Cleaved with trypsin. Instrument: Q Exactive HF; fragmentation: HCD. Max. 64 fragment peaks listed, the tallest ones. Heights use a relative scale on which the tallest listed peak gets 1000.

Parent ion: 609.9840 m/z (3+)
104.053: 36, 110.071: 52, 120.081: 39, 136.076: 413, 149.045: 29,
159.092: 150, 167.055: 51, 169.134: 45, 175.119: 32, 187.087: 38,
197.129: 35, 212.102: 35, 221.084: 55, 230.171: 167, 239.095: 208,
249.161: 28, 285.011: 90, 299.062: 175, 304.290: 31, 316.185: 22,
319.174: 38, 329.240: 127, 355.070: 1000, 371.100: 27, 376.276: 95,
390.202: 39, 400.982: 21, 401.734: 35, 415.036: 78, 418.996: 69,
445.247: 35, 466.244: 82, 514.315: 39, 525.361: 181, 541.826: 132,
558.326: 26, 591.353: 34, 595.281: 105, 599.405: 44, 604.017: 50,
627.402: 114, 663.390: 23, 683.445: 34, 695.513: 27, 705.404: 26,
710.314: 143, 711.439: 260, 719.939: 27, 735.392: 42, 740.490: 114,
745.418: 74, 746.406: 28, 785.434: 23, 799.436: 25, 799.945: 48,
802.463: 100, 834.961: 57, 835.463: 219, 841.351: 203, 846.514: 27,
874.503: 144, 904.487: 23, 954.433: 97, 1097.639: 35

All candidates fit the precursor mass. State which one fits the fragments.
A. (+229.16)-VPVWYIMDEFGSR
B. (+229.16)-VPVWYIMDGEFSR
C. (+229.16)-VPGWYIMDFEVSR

It's A: (+229.16)-VPVWYIMDEFGSR. Counting the matched b and y ions gives 11 for A, 9 for B and 3 for C.

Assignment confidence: 0.99
Annotated peaks: immonium M = 104.053; immonium F = 120.081; immonium Y = 136.076; immonium W = 159.092; y1 = 175.119; whole tag = 230.171; y3 = 319.174; b1 = 329.240; y4 = 466.244; b3 = 525.361; y5 = 595.281; a4 = 683.445; y6 = 710.314; b4 = 711.439; y7 = 841.351; a5 = 846.514; b5 = 874.503; y8 = 954.433
Further peaks fit a co-eluting peptide: (+229.16)-GLGGILLEDIEEGLPNSQK(+229.16), 4+, precursor 610.85. Ions: y1 = 376.276; b5 = 627.402; b6 = 740.490; y5 = 802.463; b9 = 1097.639